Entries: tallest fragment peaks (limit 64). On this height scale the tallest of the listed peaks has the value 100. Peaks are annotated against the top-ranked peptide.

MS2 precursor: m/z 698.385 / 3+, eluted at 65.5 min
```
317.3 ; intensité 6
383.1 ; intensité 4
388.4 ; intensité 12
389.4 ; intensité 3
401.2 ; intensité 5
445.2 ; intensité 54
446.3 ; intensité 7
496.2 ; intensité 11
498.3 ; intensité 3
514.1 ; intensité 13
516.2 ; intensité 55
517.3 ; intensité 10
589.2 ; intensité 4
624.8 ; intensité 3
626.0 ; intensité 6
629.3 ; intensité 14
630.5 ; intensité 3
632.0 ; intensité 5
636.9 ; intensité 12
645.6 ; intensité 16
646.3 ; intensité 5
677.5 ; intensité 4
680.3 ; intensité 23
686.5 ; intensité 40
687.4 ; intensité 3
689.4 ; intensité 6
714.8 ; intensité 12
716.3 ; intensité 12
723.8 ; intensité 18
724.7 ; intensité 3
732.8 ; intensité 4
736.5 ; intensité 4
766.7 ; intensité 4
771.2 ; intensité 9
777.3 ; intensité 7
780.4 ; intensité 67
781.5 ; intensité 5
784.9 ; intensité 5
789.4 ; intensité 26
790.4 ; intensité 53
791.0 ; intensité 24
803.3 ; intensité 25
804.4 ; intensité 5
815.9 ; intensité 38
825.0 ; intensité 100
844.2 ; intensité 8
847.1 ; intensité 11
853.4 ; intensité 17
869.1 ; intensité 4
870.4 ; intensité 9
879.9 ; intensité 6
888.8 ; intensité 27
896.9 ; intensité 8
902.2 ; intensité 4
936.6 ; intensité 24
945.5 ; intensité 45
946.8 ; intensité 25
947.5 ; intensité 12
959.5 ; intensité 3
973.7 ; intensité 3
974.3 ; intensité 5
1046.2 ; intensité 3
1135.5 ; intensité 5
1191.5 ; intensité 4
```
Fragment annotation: 317.3 is y(3) +LGK, 445.2 is y(5) +GA, 516.2 is y(6) +A, 629.3 is y(7) +L, 716.3 is y(8) +S, 803.3 is y(9) +S, 790.4 is y(15)^2, 847.1 is y(16)^2 +I, 946.8 is y(18)^2 +TV, 401.2 is b(4), 514.1 is b(5) +I, 645.6 is b(11)^2, 689.4 is b(12)^2 +S, 789.4 is b(14)^2 +SL, 825.0 is b(15)^2 +A, 853.4 is b(16)^2 +G, 888.8 is b(17)^2 +A, 945.5 is b(18)^2 +L, 498.3 is y(6)-18, 383.1 is b(4)-18, 496.2 is b(5)-18, 636.9 is b(11)-18^2, 680.3 is b(12)-18^2, 723.8 is b(13)-18^2, 780.4 is b(14)-18^2, 815.9 is b(15)-18^2, 879.9 is b(17)-18^2, 936.6 is b(18)-18^2, 446.3 is y(5) 13C, 517.3 is y(6) 13C, 630.5 is y(7) 13C, 804.4 is y(9) 13C
Peptide: SLTVIPYKC[+57.0215]EVSSLAGALGK (0.99)
Modifications: carbamidomethylation on C9 | Monoisotopic mass: 2092.1238 Da | Matched intensity: 76% | Precursor neutral mass: 2092.133 Da | Residues whose order the peaks leave open: S1-L2, T3-V4, P6-V11, G19-K20

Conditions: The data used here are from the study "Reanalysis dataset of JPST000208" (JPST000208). The sample was prepared from Homo sapiens. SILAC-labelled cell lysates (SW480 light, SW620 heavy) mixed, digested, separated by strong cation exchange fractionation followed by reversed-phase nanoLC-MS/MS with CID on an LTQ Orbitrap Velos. The sample: material: cultured cells; health: colorectal cancer; mixed cell lines: SW480 (non-metastatic) and SW620 (metastatic). Proteolysis: trypsin. Measured on LTQ Orbitrap Velos. Fragment m/z values are accurate only to about 0.5.